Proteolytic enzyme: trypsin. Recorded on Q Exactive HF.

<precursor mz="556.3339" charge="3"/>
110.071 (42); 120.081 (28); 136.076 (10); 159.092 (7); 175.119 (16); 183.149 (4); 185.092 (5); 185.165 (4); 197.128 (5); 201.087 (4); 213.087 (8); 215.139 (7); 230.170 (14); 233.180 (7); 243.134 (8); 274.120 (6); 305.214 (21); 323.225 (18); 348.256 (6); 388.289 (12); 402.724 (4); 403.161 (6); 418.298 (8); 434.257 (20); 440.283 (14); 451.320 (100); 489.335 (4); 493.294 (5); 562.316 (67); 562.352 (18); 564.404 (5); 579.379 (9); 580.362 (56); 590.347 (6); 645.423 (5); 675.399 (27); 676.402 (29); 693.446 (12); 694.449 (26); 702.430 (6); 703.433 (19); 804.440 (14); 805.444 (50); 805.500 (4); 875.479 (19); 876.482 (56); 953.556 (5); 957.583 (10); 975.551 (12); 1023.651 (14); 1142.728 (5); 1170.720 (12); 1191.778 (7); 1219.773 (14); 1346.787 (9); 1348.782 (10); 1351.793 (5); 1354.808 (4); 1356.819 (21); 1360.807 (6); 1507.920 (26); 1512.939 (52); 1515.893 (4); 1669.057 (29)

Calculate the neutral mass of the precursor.
Mass (neutral) 1665.980 Da, computed as (m/z − 1.00728) × 3.

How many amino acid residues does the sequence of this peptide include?
A total of 9 residues.

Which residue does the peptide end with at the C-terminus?
Lysine (K)

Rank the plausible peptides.
#1 [+304.2071]-EQLEAVLEK[+304.2071] | confident

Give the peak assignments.
- 305.214: tag ion
- 434.257: b1
- 451.320: y1
- 562.316: b2
- 562.352: y2-H2O
- 580.362: y2
- 675.399: b3
- 693.446: y3
- 804.440: b4
- 875.479: b5

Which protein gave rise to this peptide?
Transmembrane protein 94 (Tmem94, A0A8I6AA40), residues 82 to 90.

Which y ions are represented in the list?
y1, y2 and y3.

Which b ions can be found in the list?
b1, b2, b3, b4 and b5.